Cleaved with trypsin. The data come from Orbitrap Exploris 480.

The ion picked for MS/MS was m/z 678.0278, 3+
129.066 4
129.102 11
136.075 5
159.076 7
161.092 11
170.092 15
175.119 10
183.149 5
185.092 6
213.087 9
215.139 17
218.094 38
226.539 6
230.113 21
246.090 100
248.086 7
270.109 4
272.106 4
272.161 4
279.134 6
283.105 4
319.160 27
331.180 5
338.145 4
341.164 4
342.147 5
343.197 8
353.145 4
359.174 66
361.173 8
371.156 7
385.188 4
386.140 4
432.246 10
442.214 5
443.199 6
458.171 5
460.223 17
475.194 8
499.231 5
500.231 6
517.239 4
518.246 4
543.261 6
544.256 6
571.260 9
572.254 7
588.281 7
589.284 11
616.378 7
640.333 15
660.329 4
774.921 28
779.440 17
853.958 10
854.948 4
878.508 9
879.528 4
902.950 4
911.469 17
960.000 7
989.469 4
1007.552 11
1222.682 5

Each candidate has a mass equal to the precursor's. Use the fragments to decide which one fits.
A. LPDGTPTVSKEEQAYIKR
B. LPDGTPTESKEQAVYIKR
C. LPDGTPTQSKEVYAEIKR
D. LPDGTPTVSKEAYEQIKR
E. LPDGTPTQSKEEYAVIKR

C
How many b and y ions does each candidate match? 5 for A, 5 for B, 10 for C, 5 for D and 8 for E.

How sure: very strong, 99%
Identified fragments: y1 = 175.119 | y5 = 616.378 | y6 = 779.440 | y7 = 878.508 | y8 = 1007.552 | y10 = 1222.682 | y13^2+ = 774.921 | y15^2+ = 853.958 | y16^2+ = 911.469 | y17^2+ = 960.000 | y17^3+ = 640.333 | y16-17^2+ = 902.950 | a2 = 183.149 | immonium Y = 136.075